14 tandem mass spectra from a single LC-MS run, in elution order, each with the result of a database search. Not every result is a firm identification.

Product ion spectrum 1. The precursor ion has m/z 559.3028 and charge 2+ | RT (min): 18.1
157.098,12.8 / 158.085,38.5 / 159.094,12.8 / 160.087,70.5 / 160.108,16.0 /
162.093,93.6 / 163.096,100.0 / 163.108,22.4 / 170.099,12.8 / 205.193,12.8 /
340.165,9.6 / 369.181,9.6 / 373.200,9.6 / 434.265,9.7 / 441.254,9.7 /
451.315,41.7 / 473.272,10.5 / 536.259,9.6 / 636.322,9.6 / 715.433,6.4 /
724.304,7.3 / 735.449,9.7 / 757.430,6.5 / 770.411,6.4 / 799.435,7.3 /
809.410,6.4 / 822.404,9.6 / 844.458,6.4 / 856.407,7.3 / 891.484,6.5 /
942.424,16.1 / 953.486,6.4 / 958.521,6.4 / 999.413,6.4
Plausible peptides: not identified

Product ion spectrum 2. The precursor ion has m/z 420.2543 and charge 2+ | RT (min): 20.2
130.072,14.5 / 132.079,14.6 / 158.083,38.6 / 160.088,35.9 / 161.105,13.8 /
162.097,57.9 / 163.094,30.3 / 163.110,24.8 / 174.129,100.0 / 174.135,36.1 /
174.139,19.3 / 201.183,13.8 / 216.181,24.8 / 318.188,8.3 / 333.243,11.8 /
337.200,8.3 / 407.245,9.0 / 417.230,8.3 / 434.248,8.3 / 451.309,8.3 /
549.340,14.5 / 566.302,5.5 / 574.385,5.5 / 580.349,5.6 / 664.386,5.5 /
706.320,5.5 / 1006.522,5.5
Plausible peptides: no confident match

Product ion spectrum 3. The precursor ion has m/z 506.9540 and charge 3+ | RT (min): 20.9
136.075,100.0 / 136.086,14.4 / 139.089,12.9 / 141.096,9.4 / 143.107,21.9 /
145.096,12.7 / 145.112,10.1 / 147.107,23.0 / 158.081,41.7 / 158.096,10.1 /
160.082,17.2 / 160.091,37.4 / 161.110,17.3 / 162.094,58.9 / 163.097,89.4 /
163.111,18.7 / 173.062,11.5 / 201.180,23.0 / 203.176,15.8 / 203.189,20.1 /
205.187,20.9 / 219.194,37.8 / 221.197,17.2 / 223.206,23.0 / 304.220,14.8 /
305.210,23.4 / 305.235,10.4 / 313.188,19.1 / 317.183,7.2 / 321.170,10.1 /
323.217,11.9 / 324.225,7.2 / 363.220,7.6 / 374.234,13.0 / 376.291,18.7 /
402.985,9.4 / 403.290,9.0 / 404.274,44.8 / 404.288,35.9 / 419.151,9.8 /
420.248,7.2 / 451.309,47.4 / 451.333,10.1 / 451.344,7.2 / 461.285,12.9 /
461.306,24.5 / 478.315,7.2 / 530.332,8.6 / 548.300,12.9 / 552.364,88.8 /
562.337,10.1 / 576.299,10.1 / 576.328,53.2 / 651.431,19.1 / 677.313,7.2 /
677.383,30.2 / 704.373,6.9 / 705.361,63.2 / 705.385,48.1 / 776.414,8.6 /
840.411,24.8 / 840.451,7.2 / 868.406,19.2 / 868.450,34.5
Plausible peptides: not identified

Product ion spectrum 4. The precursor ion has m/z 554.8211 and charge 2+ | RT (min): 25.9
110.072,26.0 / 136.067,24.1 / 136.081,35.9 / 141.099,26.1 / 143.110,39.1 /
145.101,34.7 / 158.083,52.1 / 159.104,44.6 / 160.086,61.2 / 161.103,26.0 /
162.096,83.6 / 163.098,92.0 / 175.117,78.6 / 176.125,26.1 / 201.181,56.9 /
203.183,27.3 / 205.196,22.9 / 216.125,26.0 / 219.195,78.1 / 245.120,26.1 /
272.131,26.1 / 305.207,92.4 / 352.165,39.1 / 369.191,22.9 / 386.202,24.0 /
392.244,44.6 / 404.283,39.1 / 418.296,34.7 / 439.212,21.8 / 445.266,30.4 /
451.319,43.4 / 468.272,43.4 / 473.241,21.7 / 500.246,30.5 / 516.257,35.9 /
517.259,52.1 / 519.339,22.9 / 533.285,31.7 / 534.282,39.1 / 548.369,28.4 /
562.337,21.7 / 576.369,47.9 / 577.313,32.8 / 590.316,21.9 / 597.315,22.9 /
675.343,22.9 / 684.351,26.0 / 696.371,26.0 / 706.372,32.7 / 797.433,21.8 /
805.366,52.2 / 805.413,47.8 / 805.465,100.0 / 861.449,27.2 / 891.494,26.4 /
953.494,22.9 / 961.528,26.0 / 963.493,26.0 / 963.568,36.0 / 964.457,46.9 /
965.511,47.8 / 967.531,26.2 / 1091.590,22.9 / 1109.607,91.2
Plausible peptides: unknown

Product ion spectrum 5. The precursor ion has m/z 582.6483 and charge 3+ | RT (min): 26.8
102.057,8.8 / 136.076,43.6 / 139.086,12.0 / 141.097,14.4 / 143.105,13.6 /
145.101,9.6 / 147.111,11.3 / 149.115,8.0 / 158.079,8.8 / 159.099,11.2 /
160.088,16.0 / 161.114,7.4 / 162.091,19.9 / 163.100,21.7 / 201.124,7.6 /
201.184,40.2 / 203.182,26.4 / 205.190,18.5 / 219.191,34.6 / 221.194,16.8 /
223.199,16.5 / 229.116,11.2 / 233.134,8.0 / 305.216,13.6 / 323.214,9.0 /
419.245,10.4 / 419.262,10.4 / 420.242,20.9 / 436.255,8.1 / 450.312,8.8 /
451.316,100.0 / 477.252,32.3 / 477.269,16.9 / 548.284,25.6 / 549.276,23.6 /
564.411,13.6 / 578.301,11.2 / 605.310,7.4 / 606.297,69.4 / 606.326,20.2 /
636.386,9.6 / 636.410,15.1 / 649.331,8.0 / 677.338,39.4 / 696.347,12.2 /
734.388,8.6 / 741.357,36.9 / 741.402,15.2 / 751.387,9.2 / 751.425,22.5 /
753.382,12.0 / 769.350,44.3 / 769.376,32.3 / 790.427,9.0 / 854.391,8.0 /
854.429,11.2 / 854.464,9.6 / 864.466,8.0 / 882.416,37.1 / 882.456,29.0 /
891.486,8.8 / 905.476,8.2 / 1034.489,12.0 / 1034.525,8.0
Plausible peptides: no confident match

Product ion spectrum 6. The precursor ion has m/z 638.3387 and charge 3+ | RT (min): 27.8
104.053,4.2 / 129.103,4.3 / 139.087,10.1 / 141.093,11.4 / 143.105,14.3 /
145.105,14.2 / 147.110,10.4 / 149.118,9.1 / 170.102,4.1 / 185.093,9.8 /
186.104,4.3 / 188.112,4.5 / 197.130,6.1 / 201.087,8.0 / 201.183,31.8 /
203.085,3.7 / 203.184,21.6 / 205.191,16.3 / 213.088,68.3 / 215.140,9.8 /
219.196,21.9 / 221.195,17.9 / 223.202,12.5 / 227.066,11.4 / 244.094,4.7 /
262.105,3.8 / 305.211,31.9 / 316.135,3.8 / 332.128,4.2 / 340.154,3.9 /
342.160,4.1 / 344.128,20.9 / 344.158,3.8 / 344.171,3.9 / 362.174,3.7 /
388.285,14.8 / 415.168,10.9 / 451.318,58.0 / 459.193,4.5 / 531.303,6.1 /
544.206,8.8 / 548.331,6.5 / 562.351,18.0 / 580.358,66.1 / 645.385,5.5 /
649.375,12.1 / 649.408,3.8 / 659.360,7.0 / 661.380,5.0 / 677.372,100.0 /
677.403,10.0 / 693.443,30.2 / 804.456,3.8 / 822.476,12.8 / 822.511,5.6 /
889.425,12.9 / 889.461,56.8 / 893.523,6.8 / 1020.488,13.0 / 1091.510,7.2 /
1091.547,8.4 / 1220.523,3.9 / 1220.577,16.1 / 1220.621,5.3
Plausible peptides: no confident match

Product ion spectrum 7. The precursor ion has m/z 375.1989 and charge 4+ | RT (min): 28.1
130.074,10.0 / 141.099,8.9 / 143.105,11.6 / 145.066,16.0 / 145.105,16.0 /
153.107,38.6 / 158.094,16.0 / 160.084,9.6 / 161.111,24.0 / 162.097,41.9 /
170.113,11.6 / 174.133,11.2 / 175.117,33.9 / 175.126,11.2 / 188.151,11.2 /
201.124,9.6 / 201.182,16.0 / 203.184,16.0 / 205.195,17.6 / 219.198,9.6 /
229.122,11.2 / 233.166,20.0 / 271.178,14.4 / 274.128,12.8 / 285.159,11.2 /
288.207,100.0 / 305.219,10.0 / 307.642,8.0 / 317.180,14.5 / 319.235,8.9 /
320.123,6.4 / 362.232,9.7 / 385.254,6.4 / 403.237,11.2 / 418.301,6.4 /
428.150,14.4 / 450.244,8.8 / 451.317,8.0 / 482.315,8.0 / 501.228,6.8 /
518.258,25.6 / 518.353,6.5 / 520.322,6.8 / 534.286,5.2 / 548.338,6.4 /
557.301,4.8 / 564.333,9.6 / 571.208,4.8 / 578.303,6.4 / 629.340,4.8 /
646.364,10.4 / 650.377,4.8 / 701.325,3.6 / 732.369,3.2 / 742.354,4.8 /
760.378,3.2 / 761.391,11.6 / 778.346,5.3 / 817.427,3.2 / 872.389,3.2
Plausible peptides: no confident match

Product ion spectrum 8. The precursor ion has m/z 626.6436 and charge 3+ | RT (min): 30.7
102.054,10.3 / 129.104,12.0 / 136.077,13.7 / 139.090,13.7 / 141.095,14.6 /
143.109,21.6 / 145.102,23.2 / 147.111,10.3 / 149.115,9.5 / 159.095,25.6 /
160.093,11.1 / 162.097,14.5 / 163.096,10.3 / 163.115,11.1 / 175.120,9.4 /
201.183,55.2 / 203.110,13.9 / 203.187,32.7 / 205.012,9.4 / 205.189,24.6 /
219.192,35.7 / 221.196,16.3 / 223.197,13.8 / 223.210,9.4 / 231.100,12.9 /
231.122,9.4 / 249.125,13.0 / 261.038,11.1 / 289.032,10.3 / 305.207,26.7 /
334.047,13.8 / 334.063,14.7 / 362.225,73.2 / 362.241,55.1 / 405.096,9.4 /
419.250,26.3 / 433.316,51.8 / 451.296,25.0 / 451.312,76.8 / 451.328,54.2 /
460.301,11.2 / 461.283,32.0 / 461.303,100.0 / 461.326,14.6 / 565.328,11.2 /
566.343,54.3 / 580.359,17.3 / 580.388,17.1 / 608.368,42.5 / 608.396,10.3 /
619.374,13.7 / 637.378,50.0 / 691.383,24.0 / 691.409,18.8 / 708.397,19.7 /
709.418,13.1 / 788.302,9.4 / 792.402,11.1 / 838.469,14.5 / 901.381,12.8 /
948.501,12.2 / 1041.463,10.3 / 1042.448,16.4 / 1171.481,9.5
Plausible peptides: unknown

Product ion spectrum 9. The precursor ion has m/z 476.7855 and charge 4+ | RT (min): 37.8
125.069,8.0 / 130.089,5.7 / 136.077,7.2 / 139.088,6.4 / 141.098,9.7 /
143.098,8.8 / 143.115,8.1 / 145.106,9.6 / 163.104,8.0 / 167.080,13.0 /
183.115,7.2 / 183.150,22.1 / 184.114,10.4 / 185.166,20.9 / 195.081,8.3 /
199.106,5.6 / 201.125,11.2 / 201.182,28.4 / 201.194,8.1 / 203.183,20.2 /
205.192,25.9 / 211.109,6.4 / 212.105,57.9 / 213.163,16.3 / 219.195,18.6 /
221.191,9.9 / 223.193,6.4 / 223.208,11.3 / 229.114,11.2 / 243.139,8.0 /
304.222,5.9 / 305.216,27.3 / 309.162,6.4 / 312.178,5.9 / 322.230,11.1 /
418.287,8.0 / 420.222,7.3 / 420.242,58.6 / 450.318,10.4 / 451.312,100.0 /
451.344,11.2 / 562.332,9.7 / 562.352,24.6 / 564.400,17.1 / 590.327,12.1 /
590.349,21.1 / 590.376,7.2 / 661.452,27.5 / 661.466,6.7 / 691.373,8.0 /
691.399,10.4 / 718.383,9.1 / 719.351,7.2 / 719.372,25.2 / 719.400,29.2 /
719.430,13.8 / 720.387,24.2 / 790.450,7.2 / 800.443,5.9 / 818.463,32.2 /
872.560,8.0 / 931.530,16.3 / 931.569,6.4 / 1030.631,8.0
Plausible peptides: unidentified

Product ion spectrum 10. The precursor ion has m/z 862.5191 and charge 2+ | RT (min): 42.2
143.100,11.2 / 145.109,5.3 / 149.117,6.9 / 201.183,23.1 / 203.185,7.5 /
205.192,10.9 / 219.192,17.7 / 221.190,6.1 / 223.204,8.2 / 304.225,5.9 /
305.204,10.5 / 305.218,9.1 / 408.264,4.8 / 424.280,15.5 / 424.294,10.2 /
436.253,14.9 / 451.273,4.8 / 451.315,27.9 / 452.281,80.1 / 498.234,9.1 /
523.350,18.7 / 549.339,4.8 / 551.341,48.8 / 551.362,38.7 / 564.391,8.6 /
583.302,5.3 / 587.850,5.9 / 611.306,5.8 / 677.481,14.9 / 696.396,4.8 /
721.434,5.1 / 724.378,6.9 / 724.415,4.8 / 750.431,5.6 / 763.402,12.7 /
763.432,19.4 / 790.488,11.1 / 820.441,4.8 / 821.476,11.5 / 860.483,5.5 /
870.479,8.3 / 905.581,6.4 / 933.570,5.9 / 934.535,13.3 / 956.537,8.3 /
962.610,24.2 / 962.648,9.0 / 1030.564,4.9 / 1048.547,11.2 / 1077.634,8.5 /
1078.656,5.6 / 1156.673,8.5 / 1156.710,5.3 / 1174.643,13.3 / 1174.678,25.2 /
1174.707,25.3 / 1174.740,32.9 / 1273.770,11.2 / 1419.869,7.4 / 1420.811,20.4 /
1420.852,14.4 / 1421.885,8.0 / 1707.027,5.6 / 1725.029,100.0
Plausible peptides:
* [+304.2054]-FVPNGLDILK[+304.2054] | 75%
Peak annotations: 452.28: b1; 551.34: b2; 451.32: y1; 962.61: y6; 523.35: a2; 424.28: a1; 677.48: y3; 1273.77: b9; 564.39: y2; 1156.67: y8-NH3; 905.58: y5; 1030.56: b7-NH3

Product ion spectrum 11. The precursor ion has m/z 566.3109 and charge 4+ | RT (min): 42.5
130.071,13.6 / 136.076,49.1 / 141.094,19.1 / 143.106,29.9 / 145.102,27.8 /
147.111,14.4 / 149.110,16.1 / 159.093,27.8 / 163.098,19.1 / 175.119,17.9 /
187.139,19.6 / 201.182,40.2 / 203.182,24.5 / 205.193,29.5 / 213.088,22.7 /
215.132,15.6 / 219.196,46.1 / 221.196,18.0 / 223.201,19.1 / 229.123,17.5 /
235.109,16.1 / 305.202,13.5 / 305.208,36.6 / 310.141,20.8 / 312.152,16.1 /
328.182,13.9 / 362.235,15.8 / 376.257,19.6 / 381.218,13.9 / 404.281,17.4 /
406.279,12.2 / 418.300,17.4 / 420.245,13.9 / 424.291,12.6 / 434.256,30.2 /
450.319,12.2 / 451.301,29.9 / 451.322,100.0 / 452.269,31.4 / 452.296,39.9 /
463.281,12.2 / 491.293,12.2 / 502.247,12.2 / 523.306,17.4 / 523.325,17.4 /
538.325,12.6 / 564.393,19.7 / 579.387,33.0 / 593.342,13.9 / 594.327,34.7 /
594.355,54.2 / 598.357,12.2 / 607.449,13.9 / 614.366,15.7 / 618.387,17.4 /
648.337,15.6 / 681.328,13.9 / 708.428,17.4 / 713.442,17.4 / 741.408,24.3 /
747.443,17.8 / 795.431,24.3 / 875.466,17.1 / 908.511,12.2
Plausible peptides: unidentified

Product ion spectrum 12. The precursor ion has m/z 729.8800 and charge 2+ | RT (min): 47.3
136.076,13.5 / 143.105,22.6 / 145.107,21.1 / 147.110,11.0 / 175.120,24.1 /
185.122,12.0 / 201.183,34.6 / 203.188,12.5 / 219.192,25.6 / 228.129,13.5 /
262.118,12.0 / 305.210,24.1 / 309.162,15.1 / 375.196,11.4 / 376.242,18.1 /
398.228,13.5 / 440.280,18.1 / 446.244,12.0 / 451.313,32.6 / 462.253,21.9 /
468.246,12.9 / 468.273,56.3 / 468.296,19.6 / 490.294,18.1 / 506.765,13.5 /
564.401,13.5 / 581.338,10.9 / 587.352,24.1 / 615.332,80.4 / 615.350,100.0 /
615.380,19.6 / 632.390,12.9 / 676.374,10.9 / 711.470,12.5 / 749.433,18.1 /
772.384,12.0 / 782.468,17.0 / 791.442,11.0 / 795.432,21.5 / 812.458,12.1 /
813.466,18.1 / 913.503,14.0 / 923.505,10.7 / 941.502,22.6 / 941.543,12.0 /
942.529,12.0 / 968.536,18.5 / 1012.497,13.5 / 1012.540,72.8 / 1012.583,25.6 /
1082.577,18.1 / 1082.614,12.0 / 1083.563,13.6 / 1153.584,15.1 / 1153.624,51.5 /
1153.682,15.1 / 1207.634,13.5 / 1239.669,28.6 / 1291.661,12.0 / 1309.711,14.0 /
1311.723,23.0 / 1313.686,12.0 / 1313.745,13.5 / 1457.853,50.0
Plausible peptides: no confident match

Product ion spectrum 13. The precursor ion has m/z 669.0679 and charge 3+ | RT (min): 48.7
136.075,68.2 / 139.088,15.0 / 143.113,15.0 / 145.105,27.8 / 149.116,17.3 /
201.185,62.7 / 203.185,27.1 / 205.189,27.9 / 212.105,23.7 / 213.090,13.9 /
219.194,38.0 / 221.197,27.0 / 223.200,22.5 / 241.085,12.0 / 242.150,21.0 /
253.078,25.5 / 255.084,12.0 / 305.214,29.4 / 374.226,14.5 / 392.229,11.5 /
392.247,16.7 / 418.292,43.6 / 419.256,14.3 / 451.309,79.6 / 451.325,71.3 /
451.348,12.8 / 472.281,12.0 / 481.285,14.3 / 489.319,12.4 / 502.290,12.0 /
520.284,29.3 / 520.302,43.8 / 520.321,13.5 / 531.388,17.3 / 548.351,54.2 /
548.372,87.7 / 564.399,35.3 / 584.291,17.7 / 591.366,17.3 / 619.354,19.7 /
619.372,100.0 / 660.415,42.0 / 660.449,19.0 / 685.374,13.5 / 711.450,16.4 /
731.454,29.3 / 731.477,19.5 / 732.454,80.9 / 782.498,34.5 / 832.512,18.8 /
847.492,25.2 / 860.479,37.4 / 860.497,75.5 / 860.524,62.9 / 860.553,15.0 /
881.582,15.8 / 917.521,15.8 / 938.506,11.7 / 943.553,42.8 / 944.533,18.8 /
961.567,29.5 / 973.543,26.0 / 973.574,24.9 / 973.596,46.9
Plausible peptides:
* [+304.2054]-LSLNLQQNLEPK[+304.2054] | 45%
Peak annotations: 548.37: y2; 732.45: b4; 451.33: y1; 973.60: b6; 418.29: b1; 305.21: cleaved tag

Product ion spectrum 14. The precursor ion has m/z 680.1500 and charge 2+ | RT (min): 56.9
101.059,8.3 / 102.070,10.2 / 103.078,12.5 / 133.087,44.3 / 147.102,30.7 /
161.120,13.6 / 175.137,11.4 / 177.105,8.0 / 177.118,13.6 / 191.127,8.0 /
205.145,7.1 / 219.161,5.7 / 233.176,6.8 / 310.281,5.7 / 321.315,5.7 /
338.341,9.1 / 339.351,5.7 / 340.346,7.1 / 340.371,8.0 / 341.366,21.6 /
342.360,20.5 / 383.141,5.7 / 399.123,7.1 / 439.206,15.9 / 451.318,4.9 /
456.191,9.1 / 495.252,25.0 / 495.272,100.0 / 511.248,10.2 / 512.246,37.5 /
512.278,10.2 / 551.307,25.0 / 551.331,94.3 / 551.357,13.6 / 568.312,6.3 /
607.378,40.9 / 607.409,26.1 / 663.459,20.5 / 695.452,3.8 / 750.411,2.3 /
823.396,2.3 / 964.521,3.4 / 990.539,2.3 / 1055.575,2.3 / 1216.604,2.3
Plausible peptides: no peptide assigned

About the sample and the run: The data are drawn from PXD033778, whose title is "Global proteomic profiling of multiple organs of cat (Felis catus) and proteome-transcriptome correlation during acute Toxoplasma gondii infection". The sample was sourced from Felis catus. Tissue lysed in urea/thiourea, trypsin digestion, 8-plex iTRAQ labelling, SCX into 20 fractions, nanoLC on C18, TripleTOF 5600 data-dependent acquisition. Experimental condition: time: 7 days post-infection. The peptides result from digestion with trypsin. Which instrument? TripleTOF 5600.